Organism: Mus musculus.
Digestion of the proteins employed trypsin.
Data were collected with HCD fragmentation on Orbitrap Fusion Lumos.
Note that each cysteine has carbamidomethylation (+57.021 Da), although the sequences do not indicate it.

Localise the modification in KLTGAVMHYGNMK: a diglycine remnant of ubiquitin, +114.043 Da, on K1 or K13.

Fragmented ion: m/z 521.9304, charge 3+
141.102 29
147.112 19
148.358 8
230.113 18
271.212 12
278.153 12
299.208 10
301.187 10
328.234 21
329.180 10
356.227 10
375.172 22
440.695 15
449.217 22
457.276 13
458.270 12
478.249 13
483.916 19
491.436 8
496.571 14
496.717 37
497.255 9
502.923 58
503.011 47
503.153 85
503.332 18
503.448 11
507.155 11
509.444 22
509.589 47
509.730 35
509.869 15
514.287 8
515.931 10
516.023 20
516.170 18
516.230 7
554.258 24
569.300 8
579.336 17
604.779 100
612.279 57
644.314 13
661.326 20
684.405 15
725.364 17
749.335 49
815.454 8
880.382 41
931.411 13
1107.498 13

The ions y11^2 at 604.779, y5 at 612.279 and y6 at 749.335 fit K1 and not K13. So it is K1: K[GG]LTGAVMHYGNMK.

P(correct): 99%
Peaks accounted for: y1 (147.112) | TGA internal (230.113) | y2 (278.153) | a2 (328.234) | TGAV internal (329.180) | b2 (356.227) | y6^2 (375.172) | y7^2 (440.695) | y4 (449.217) | b3 (457.276) | p-H2O^3 (515.931) | y10^2 (554.258) | y11^2 (604.779) | y5 (612.279) | y12^2 (661.326) | b6 (684.405) | y6 (749.335) | b7 (815.454) | y7 (880.382) | y10 (1107.498)